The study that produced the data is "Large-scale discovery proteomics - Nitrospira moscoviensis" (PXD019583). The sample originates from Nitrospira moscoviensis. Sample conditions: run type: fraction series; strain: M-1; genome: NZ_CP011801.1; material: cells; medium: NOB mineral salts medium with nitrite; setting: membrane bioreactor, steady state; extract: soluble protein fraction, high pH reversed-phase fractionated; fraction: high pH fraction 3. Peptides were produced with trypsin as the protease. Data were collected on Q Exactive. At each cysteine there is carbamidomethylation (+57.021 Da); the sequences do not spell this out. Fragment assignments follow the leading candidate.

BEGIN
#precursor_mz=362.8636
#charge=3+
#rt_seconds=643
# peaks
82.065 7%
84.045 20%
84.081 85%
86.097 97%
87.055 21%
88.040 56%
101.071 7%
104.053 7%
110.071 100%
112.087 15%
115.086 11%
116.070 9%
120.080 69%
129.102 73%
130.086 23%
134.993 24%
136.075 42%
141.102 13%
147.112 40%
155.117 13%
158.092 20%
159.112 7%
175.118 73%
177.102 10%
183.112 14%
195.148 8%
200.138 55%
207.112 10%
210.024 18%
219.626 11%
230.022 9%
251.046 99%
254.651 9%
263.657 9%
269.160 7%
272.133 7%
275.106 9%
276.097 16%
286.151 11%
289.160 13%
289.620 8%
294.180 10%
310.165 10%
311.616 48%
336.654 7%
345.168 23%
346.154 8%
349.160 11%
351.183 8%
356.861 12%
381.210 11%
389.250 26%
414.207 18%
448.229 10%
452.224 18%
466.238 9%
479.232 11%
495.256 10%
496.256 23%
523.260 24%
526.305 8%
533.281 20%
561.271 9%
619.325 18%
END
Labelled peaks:
84.045: imm E-H2O
86.097: imm L/I
101.071: imm Q
110.071: imm H
112.087: imm R-NH3
120.080: imm F
158.092: y1-NH3
175.118: y1
254.651: y4-H2O++
263.657: y4++
272.133: b4-H2O++
286.151: b2
356.861: parent-H2O+++
389.250: y3
414.207: b3
448.229: b7-NH3++
526.305: y4
533.281: a4
561.271: b4
Best match: REQFHTLR
Estimated confidence: very high, 98%
Runners-up: n/a
Molecular formula: C47H75N17O13
Theoretical neutral mass: 1085.5730 Da
Error: -3.7 ppm
Intensity explained: 36%
Bonds covered: 5 of 7
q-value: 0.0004
Protein match: 1-deoxy-D-xylulose-5-phosphate synthase (dxs, A0A0K2G973)
Taxon: Nitrospira moscoviensis
Precursor neutral mass: 1085.569 Da